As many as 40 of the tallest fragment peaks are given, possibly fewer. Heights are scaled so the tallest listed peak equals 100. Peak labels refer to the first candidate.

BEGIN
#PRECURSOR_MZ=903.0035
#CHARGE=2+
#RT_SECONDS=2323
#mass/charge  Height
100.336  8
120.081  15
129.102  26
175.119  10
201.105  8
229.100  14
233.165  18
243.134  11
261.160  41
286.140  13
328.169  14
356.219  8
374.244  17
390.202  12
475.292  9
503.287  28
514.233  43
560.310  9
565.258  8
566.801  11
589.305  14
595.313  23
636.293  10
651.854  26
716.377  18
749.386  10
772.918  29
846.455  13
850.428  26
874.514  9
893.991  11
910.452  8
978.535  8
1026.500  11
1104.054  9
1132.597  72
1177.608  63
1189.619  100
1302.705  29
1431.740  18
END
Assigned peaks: imm(F) = 120.081; y1 = 175.119; a2 = 233.165; internal-IE = 243.134; b2 = 261.160; internal-IEL = 356.219; b3 = 374.244; internal-FIE = 390.202; a4 = 475.292; b4 = 503.287; y5 = 565.258; y11++ = 566.801; y12++ = 595.313; y6 = 636.293; y13++ = 651.854; y14++ = 716.377; y7 = 749.386; y15++ = 772.918; y16++ = 846.455; y8 = 850.428; prec-H2O++ = 893.991; y11 = 1132.597; y12 = 1189.619; y13 = 1302.705; y14 = 1431.740
Candidate: LFIELGPGKTLAGMMAR
Certainty: 0.90
Molecular formula: C81H137N21O21S2 | Precursor mass error: +10.3 ppm | Bond coverage: 11 of 16 | Protein: Malonyl CoA-acyl carrier protein transacylase (Amuc_1507, B2UL55) | Residues: 267-283

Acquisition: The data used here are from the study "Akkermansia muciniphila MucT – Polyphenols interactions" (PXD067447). This one is from Akkermansia muciniphila ATCC BAA-835. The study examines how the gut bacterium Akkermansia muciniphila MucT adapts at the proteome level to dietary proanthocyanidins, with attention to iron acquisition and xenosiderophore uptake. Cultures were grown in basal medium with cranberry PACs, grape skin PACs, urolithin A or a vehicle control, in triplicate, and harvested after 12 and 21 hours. Conditions of this sample: strain: MucT (ATCC BAA-835); material: cells; medium: basal medium; treatment: vehicle control; time: 21 h. Digested with trypsin. The mass spectrometer used was Orbitrap Exploris 480, with HCD as the fragmentation method.